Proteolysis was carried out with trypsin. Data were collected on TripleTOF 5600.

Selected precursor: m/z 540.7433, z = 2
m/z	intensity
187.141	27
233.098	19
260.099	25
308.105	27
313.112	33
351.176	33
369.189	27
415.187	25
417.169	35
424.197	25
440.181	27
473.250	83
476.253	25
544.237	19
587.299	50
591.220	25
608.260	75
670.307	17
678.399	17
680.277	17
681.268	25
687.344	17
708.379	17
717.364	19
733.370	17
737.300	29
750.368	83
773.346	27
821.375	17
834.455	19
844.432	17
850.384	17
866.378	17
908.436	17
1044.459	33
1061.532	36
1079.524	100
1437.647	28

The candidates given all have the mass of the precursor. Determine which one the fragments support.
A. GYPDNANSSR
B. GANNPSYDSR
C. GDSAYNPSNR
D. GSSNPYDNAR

The answer is C.

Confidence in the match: confident
Fragment annotation: 750.368 = y(6); 473.250 = y(4); 587.299 = y(5); 313.112 = b(4)-18; 591.220 = b(6)-17; 908.436 = y(8)